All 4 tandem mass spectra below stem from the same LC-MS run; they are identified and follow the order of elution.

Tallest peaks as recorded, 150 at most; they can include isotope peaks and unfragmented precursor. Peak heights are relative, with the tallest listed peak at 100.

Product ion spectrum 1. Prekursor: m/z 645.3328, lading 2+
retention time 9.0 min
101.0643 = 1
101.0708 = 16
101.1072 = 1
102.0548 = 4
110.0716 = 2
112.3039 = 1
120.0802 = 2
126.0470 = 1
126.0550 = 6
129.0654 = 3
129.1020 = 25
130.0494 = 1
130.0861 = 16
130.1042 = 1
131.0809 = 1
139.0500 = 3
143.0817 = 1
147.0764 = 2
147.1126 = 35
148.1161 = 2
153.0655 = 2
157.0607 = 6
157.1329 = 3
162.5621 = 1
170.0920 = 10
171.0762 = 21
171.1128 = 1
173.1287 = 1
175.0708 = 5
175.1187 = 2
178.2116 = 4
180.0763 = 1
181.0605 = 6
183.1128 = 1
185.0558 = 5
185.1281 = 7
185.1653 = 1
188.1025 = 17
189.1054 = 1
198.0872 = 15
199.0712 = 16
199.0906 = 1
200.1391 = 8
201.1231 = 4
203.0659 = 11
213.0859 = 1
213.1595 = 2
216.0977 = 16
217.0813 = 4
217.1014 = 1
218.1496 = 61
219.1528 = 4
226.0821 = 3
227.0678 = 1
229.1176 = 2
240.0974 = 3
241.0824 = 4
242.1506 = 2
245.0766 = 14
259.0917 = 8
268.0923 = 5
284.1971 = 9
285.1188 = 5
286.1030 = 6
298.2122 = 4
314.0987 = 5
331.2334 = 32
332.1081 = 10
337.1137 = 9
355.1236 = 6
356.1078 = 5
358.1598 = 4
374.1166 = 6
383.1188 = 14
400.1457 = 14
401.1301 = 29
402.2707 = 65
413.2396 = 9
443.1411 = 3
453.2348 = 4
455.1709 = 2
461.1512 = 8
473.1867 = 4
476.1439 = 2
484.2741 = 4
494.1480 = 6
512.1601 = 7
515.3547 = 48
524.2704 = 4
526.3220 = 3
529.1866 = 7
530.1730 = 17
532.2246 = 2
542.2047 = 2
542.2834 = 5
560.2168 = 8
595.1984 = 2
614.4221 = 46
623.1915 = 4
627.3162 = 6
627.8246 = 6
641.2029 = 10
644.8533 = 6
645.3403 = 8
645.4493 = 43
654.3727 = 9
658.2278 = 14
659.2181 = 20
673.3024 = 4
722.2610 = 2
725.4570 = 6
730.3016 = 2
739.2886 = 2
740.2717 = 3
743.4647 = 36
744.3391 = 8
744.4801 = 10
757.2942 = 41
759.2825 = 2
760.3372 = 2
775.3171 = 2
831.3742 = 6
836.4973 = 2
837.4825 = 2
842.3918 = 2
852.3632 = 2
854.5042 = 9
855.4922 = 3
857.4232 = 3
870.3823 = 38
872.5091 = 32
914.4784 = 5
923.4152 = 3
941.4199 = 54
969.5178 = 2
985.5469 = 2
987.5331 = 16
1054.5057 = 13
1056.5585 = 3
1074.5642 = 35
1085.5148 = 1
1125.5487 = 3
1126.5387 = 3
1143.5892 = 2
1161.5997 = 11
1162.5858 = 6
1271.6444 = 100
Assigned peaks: 147.1126 (y1+ +K) | 218.1496 (y2+ +A) | 331.2334 (y3+ +L) | 402.2707 (y4+ +A) | 515.3547 (y5+ +I) | 614.4221 (y6+ +V) | 743.4647 (y7+ +E) | 872.5091 (y8+ +E) | 987.5331 (y9+ +D) | 1074.5642 (y10+ +S) | 1161.5997 (y11+ +S) | 216.0977 (b2+ +QS) | 129.1020 (y1-H2O+) | 130.0861 (y1-NH3+) | 200.1391 (y2-H2O+) | 201.1231 (y2-NH3+) | 725.4570 (y7-H2O+) | 854.5042 (y8-H2O+) | 969.5178 (y9-H2O+) | 1056.5585 (y10-H2O+) | 1143.5892 (y11-H2O+) | 198.0872 (b2-H2O+) | 199.0712 (b2-NH3+) | 285.1188 (b3-H2O+) | 286.1030 (b3-NH3+) | 400.1457 (b4-H2O+) | 401.1301 (b4-NH3+) | 529.1866 (b5-H2O+) | 530.1730 (b5-NH3+) | 658.2278 (b6-H2O+) | 659.2181 (b6-NH3+) | 757.2942 (b7-H2O+) | 870.3823 (b8-H2O+) | 941.4199 (b9-H2O+) | 1054.5057 (b10-H2O+) | 1125.5487 (b11-H2O+) | 101.0708 (a1+) | 188.1025 (a2+) | 147.0764 (SS-CO internal) | 157.0607 (SS-H2O internal) | 157.1329 (IA-CO internal) | 175.0708 (SS internal) | 185.0558 (SD-H2O internal) | 185.1281 (IA internal) | 185.1653 (VI-CO internal) | 203.0659 (SD internal) | 213.1595 (VI internal) | 217.0813 (DE-CO internal) | 227.0678 (DE-H2O internal) | 229.1176 (EV internal) | 241.0824 (EE-H2O internal) | 245.0766 (DE internal) | 259.0917 (EE internal) | 284.1971 (VIA internal) | 298.2122 (IAL internal) | 314.0987 (SDE-H2O internal) | 332.1081 (SDE internal) | 356.1078 (DEE-H2O internal) | 358.1598 (EEV internal) | 374.1166 (DEE internal) | 413.2396 (EVIA internal) | 461.1512 (SDEE internal) | 473.1867 (DEEV internal) | 101.1072 (Imm-K) | 102.0548 (Imm-E) | 130.1042 (y1-H2O+ isotope) | 148.1161 (y1+ isotope) | 189.1054 (a2+ isotope) | 199.0906 (b2-H2O+ isotope) | 217.1014 (b2+ isotope) | 219.1528 (y2+ isotope)
First choice: QSSDEEVIALAK
Probability correct: 99%

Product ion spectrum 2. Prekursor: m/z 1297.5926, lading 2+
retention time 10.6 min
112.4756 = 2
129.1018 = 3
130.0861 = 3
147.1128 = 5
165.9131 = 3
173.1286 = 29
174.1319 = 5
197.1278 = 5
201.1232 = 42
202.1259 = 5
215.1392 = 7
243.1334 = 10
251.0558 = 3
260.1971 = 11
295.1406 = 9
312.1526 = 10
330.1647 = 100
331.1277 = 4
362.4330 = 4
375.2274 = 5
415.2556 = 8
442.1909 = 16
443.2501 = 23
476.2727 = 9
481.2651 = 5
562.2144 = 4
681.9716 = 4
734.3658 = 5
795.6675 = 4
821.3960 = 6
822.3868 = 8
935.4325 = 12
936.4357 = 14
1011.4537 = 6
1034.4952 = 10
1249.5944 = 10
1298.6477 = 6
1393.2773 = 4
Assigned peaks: 147.1128 (y1+ +K) | 260.1971 (y2+ +L) | 375.2274 (y3+ +D) | 476.2727 (y4+ +T) | 734.3658 (y6+ +EE) | 821.3960 (y7+ +S) | 935.4325 (y8+ +N) | 1034.4952 (y9+ +V) | 1249.5944 (y11+ +TN) | 201.1232 (b2+ +SI) | 330.1647 (b3+ +E) | 443.2501 (b4+ +I) | 129.1018 (y1-H2O+) | 130.0861 (y1-NH3+) | 312.1526 (b3-H2O+) | 173.1286 (a2+) | 415.2556 (a4+) | 215.1392 (IE-CO internal) | 243.1334 (IE internal) | 331.1277 (ENS internal) | 442.1909 (PSQE internal) | 174.1319 (a2+ isotope) | 202.1259 (b2+ isotope) | 936.4357 (y8+ isotope)
First choice: SIEIMPSQENSETNVNSEETDLK
Probability correct: 99%

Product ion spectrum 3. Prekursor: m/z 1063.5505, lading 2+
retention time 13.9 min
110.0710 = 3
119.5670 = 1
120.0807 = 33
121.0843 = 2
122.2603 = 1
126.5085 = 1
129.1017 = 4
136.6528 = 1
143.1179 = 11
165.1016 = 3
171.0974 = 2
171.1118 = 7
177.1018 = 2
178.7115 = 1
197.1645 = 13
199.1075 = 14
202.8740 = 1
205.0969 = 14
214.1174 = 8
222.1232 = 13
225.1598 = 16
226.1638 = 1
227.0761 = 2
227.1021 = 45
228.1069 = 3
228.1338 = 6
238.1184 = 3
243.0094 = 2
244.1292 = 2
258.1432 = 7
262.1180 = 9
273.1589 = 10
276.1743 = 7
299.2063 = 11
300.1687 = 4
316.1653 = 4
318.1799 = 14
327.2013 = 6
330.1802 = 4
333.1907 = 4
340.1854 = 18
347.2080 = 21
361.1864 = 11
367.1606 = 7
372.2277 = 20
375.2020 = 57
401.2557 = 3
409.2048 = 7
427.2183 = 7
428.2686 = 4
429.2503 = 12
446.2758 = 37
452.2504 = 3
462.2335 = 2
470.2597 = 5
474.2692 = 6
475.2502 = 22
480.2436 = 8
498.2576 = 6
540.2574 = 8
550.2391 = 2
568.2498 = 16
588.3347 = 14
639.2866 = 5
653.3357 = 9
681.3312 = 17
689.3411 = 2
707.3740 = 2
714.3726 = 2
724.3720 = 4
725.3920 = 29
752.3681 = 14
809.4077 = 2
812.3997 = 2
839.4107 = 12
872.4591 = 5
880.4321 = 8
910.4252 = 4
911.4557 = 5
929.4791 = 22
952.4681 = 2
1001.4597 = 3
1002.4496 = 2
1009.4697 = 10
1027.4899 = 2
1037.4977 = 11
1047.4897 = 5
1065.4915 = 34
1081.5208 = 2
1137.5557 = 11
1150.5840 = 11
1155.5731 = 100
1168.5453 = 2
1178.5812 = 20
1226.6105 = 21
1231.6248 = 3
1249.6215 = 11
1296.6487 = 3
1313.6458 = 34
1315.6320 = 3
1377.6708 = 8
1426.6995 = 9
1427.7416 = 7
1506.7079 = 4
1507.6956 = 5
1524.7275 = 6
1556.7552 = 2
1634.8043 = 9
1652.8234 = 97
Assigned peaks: 475.2502 (y4+) | 588.3347 (y5+ +I) | 725.3920 (y6+ +H) | 872.4591 (y7+ +F) | 929.4791 (y8+ +G) | 1155.5731 (y10+ +PE) | 1226.6105 (y11+ +A) | 1313.6458 (y12+ +S) | 1652.8234 (y15+ +PEL) | 171.1118 (b2+ +GL) | 318.1799 (b3+ +F) | 375.2020 (b4+ +G) | 474.2692 (b5+ +V) | 129.1017 (y1-H2O+) | 258.1432 (y2-H2O+) | 707.3740 (y6-H2O+) | 1137.5557 (y10-H2O+) | 1634.8043 (y15-H2O+) | 300.1687 (b3-H2O+) | 143.1179 (a2+) | 347.2080 (a4+) | 446.2758 (a5+) | 177.1018 (FG-CO internal) | 199.1075 (PE-CO internal) | 205.0969 (FG internal) | 227.1021 (PE internal) | 340.1854 (PEL internal) | 427.2183 (PELS internal) | 498.2576 (PELSA internal) | 568.2498 (PEGFH internal) | 681.3312 (PEGFHI internal) | 110.0710 (Imm-H) | 120.0807 (Imm-F) | 121.0843 (Imm-F isotope) | 228.1069 (PE internal isotope)
First choice: GLFGVPELSAPEGFHIAQEK
Probability correct: 99%

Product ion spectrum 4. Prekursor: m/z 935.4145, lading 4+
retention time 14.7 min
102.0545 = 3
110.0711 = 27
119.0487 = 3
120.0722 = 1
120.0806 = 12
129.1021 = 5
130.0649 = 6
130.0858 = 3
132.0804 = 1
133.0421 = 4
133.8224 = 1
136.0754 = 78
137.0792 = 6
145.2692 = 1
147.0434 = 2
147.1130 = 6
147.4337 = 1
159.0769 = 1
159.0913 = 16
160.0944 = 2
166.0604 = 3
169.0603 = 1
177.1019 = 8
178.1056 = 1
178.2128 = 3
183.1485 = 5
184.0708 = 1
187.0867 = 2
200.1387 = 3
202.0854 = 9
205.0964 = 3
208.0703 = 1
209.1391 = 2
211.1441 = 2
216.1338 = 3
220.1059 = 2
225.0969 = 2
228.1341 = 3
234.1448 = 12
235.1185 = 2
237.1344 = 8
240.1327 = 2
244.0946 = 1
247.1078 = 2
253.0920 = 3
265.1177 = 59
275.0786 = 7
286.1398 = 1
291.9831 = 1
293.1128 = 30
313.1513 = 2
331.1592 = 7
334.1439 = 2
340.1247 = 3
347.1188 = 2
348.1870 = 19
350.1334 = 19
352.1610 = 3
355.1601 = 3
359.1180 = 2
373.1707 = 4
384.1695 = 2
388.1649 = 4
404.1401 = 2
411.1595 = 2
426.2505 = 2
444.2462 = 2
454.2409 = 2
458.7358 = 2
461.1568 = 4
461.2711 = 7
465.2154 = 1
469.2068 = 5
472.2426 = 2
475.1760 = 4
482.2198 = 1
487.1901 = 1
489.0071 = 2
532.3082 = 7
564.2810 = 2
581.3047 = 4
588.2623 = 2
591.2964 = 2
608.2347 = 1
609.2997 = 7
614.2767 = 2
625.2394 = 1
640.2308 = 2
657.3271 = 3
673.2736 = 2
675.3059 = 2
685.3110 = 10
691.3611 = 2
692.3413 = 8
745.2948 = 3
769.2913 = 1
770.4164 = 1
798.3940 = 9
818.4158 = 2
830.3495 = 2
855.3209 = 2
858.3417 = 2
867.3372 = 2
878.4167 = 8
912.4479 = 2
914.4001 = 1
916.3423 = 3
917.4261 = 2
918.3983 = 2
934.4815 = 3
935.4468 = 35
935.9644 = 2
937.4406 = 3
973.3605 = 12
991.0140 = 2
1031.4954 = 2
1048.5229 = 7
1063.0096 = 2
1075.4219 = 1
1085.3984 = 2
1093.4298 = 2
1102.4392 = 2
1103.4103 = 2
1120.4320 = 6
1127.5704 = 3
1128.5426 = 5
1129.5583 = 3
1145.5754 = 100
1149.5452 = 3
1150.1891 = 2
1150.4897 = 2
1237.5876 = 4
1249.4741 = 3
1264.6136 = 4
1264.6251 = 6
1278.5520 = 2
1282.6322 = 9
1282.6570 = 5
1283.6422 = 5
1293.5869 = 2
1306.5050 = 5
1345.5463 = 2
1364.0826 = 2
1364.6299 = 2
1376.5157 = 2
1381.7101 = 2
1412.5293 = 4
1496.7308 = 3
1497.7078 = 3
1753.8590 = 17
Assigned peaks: 147.1130 (y1+ +K) | 234.1448 (y2+ +S) | 348.1870 (y3+ +N) | 461.2711 (y4+ +I) | 532.3082 (y5+ +A) | 692.3413 (y6+ +C[Carbamidomethyl]) | 878.4167 (y7+ +W) | 1048.5229 (y9+ +IG) | 1145.5754 (y10+ +P) | 1282.6322 (y11+ +H) | 1381.7101 (y12+ +V) | 691.3611 (y12++) | 1496.7308 (y13+ +D) | 798.3940 (y14++ +V) | 1753.8590 (y16+ +GT) | 1237.5876 (y21++) | 293.1128 (b2+ +YE) | 350.1334 (b3+ +G) | 855.3209 (b7+) | 1412.5293 (b12+) | 129.1021 (y1-H2O+) | 130.0858 (y1-NH3+) | 216.1338 (y2-H2O+) | 331.1592 (y3-NH3+) | 444.2462 (y4-NH3+) | 675.3059 (y6-NH3+) | 917.4261 (y8-H2O+) | 1031.4954 (y9-NH3+) | 1127.5704 (y10-H2O+) | 1128.5426 (y10-NH3+) | 564.2810 (y10-H2O++) | 1264.6251 (y11-H2O+) | 608.2347 (b5-H2O+) | 265.1177 (a2+) | 159.0769 (AS internal) | 177.1019 (GF-CO internal) | 183.1485 (PI-CO internal) | 200.1387 (NL-CO internal) | 205.0964 (GF internal) | 209.1391 (VH-CO internal) | 211.1441 (PI internal) | 225.0969 (SH internal) | 228.1341 (NL internal) | 235.1185 (HP internal) | 237.1344 (VH internal) | 244.0946 (EN internal) | 253.0920 (HD internal) | 275.0786 (C[Carbamidomethyl]N internal) | 340.1247 (SHD internal) | 347.1188 (WC[Carbamidomethyl] internal) | 352.1610 (DVH internal) | 359.1180 (END internal) | 373.1707 (GTVD internal) | 388.1649 (C[Carbamidomethyl]NL internal) | 404.1401 (GWC[Carbamidomethyl] internal) | 411.1595 (DASH internal) | 454.2409 (PIGW internal) | 461.1568 (WC[Carbamidomethyl]N internal) | 475.1760 (GWC[Carbamidomethyl]A internal) | 487.1901 (SHDF internal) | 614.2767 (PIGWC[Carbamidomethyl] internal) | 685.3110 (PIGWC[Carbamidomethyl]A internal) | 102.0545 (Imm-E) | 110.0711 (Imm-H) | 120.0806 (Imm-F) | 133.0421 (Imm-C(cam)) | 136.0754 (Imm-Y) | 159.0913 (Imm-W) | 137.0792 (Imm-Y isotope) | 160.0944 (Imm-W isotope) | 178.1056 (GF-CO internal isotope) | 1283.6422 (y11+ isotope)
First choice: YEGFENDASHDFWC[Carbamidomethyl]NLGTVDVHPIGWC[Carbamidomethyl]AINSK
Probability correct: 99%

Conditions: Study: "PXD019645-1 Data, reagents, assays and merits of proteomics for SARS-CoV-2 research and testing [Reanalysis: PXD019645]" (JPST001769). The proteins were cleaved with trypsin. Mass spectrometer: Orbitrap Fusion Lumos.